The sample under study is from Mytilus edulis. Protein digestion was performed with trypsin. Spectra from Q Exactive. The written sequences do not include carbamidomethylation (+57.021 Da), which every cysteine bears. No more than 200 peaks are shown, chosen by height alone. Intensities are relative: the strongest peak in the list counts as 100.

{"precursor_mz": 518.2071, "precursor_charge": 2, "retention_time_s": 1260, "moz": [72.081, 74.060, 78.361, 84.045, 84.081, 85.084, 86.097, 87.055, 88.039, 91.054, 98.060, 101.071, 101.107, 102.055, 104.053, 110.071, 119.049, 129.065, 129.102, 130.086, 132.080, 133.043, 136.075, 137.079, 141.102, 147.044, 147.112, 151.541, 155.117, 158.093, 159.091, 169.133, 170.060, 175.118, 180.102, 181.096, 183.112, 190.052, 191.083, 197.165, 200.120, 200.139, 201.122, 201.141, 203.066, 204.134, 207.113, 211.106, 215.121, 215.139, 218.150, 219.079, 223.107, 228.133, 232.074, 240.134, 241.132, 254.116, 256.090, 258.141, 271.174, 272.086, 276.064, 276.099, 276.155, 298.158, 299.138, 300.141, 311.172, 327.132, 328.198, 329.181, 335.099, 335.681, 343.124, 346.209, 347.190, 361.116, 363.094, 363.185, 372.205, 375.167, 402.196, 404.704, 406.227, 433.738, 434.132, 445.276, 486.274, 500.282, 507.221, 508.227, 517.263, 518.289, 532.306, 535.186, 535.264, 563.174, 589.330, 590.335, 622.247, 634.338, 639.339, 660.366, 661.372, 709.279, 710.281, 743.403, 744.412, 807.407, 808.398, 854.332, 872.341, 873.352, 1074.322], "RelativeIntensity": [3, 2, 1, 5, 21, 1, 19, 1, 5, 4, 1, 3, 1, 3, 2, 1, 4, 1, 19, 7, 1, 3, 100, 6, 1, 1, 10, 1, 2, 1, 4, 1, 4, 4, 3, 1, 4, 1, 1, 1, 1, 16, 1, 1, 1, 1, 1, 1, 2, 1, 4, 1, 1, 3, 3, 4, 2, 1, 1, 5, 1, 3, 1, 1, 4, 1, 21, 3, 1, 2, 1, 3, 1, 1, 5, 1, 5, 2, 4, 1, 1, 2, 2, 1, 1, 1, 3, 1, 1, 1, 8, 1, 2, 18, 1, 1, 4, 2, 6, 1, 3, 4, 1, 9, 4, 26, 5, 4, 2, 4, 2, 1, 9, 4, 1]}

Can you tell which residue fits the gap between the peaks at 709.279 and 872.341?
The distance between the peaks is 163.062, which fits the residue mass of tyrosine (Y), 163.063.

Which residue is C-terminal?
Lysine, K.

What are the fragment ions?
147.112 y1, 276.155 y2, 347.190 y3, 507.221 y4, 254.116 y4++, 622.247 y5, 709.279 y6, 872.341 y7, 327.132 b2, 129.102 y1-H2O, 130.086 y1-NH3, 258.141 y2-H2O, 329.181 y3-H2O, 854.332 y7-H2O, 299.138 a2, 203.066 internal-SD, 232.074 internal-CA, 276.064 internal-DC, 361.116 internal-CAE, 363.094 internal-SDC, 434.132 internal-SDCA, 84.045 immonium E-H2O, 84.081 immonium K-NH3, 88.039 immonium D, 101.107 immonium K, 102.055 immonium E, 133.043 immonium C(cam), 136.075 immonium Y, 85.084 immonium K-NH3 iso1, 137.079 immonium Y iso1, 300.141 a2 iso1, 508.227 y4 iso1, 710.281 y6 iso1

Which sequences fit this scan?
YYSDCAEK
Match confidence: very high